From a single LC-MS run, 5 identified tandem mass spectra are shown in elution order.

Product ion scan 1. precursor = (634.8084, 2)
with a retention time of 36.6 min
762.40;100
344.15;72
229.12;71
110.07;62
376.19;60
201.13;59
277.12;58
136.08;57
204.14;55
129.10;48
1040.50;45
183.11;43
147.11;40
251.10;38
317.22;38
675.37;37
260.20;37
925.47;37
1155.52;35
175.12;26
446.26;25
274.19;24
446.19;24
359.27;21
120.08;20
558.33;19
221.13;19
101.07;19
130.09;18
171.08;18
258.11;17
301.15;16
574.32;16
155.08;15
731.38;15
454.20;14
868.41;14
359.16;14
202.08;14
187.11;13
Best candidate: LDN[+0.9840]YSTQELGK
Confidence: 99%
Lower-ranked matches: none close
Bond coverage: 10 of 10
Protein's organism: Homo sapiens
Explained peaks:
762.40;100 y(7)
344.15;72 b(3)
229.12;71 b(2)
110.07;62 n/a
376.19;60 n/a
201.13;59 a(2)
277.12;58 n/a
136.08;57 immonium Y
204.14;55 y(2)
129.10;48 y(1)-H2O
1040.50;45 y(9)
183.11;43 n/a
147.11;40 y(1)
251.10;38 internal YS
317.22;38 y(3)
675.37;37 y(6)
260.20;37 n/a
925.47;37 y(8)
1155.52;35 y(10)
175.12;26 n/a
446.26;25 y(4)
274.19;24 n/a
446.19;24 internal STQE
359.27;21 n/a
120.08;20 n/a
558.33;19 n/a
221.13;19 n/a
101.07;19 immonium Q
130.09;18 y(1)-NH3
171.08;18 n/a
258.11;17 internal QE
301.15;16 n/a
574.32;16 y(5)
155.08;15 n/a
731.38;15 n/a
454.20;14 n/a
868.41;14 n/a
359.16;14 internal TQE
202.08;14 n/a
187.11;13 y(2)-NH3

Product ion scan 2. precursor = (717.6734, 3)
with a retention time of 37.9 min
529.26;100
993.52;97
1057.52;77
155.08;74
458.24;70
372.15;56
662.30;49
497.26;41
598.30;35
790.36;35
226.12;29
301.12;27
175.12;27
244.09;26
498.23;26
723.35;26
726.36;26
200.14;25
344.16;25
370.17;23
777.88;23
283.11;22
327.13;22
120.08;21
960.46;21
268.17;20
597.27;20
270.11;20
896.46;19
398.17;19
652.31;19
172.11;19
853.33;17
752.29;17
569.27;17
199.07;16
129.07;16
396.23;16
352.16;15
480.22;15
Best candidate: GDAGAPGAPGSQGAPGLQGM[+15.9949]PGER
Confidence: 90%
Lower-ranked matches: none close
Bond coverage: 10 of 23
Protein's organism: Homo sapiens
Explained peaks:
529.26;100 y(10)++
993.52;97 y(10)-CH4SO
1057.52;77 y(10)
155.08;74 internal PG
458.24;70 y(4)
372.15;56 b(5)
662.30;49 y(6)
497.26;41 y(10)-CH4SO++
598.30;35 y(6)-CH4SO
790.36;35 y(7)
226.12;29 internal GAP
301.12;27 b(4)
175.12;27 y(1)
244.09;26 b(3)
498.23;26 internal PGSQGA
723.35;26 n/a
726.36;26 y(7)-CH4SO
200.14;25 n/a
344.16;25 y(3)-NH3
370.17;23 internal PGSQ
777.88;23 y(16)++
283.11;22 b(4)-H2O
327.13;22 n/a
120.08;21 n/a
960.46;21 y(9)
268.17;20 internal PGL
597.27;20 b(8)
270.11;20 n/a
896.46;19 y(9)-CH4SO
398.17;19 n/a
652.31;19 n/a
172.11;19 n/a
853.33;17 n/a
752.29;17 n/a
569.27;17 a(8)
199.07;16 n/a
129.07;16 internal AG
396.23;16 internal PGLQ
352.16;15 n/a
480.22;15 n/a

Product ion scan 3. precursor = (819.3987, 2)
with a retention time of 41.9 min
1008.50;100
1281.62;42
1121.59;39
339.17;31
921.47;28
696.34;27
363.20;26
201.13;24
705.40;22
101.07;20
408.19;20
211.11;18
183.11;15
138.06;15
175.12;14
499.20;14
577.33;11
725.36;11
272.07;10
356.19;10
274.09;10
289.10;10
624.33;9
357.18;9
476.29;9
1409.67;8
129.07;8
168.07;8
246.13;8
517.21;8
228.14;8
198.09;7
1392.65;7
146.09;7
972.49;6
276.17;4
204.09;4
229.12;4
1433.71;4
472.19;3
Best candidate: EVQC[+57.0215]LSTN[+0.9840]QTLSTR
Confidence: 98%
Lower-ranked matches: none close
Bond coverage: 11 of 13
Protein's organism: Homo sapiens
Explained peaks:
1008.50;100 y(9)
1281.62;42 y(11)
1121.59;39 y(10)
339.17;31 b(3)-H2O
921.47;28 y(8)
696.34;27 y(12)-H2O++
363.20;26 y(3)
201.13;24 a(2)
705.40;22 y(6)
101.07;20 immonium Q
408.19;20 n/a
211.11;18 b(2)-H2O
183.11;15 n/a
138.06;15 n/a
175.12;14 y(1)
499.20;14 b(4)-H2O
577.33;11 y(5)
725.36;11 n/a
272.07;10 n/a
356.19;10 n/a
274.09;10 n/a
289.10;10 internal QC[+57.0215]
624.33;9 n/a
357.18;9 b(3)
476.29;9 y(4)
1409.67;8 y(12)
129.07;8 n/a
168.07;8 n/a
246.13;8 n/a
517.21;8 b(4)
228.14;8 internal VQ
198.09;7 n/a
1392.65;7 y(12)-NH3
146.09;7 n/a
972.49;6 n/a
276.17;4 y(2)
204.09;4 n/a
229.12;4 b(2)
1433.71;4 n/a
472.19;3 n/a

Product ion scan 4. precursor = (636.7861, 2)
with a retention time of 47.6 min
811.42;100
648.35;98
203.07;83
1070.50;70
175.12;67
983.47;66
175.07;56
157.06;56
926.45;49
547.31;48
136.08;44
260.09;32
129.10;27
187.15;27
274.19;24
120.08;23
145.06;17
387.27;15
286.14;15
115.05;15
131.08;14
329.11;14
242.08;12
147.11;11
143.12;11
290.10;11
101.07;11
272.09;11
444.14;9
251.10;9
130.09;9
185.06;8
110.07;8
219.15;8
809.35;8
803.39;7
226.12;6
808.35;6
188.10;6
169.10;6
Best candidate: SDSGN[+0.9840]YTC[+57.0215]LVR
Confidence: 99%
Lower-ranked matches: none close
Bond coverage: 9 of 10
Protein's organism: Homo sapiens
Explained peaks:
811.42;100 y(6)
648.35;98 y(5)
203.07;83 b(2)
1070.50;70 y(9)
175.12;67 y(1)
983.47;66 y(8)
175.07;56 a(2)
157.06;56 n/a
926.45;49 y(7)
547.31;48 y(4)
136.08;44 immonium Y
260.09;32 internal DSG
129.10;27 n/a
187.15;27 n/a
274.19;24 y(2)
120.08;23 n/a
145.06;17 internal SG
387.27;15 y(3)
286.14;15 n/a
115.05;15 n/a
131.08;14 n/a
329.11;14 b(4)-H2O
242.08;12 internal DSG-H2O
147.11;11 n/a
143.12;11 n/a
290.10;11 b(3)
101.07;11 n/a
272.09;11 b(3)-H2O
444.14;9 b(5)-H2O
251.10;9 n/a
130.09;9 n/a
185.06;8 b(2)-H2O
110.07;8 n/a
219.15;8 n/a
809.35;8 n/a
803.39;7 n/a
226.12;6 n/a
808.35;6 n/a
188.10;6 n/a
169.10;6 n/a

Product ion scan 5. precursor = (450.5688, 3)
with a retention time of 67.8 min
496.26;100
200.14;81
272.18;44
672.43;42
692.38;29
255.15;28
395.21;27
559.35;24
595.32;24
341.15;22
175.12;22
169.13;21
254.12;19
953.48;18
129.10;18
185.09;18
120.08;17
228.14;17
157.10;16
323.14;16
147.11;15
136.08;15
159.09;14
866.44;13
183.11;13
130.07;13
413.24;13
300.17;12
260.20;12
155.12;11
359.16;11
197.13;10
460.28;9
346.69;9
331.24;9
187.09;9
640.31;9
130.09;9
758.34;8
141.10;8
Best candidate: WLPSSSPVTGYR
Confidence: 99%
Lower-ranked matches: none close
Bond coverage: 8 of 11
Protein's organism: Homo sapiens
Explained peaks:
496.26;100 y(4)
200.14;81 n/a
272.18;44 a(2)
672.43;42 n/a
692.38;29 y(6)
255.15;28 n/a
395.21;27 y(3)
559.35;24 n/a
595.32;24 y(5)
341.15;22 n/a
175.12;22 y(1)
169.13;21 internal PV-CO
254.12;19 n/a
953.48;18 y(9)
129.10;18 n/a
185.09;18 internal PS
120.08;17 n/a
228.14;17 n/a
157.10;16 internal PS-CO
323.14;16 n/a
147.11;15 n/a
136.08;15 immonium Y
159.09;14 immonium W
866.44;13 y(8)
183.11;13 n/a
130.07;13 n/a
413.24;13 n/a
300.17;12 b(2)
260.20;12 n/a
155.12;11 n/a
359.16;11 internal PSSS
197.13;10 internal PV
460.28;9 n/a
346.69;9 y(6)++
331.24;9 n/a
187.09;9 n/a
640.31;9 b(6)-H2O
130.09;9 n/a
758.34;8 n/a
141.10;8 n/a

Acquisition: The biological source of the sample is Homo sapiens. The study compares the protein composition of extracellular matrices deposited in vitro by human bone marrow-derived mesenchymal stem cells, adipose-derived mesenchymal stem cells and neonatal fibroblasts from different donors. Matrices were analysed by multidimensional fractionation and TMT-based quantitative proteomics, and the response of cells grown on these matrices was compared with tissue culture polystyrene. Enzyme: trypsin. Fragmentation = HCD.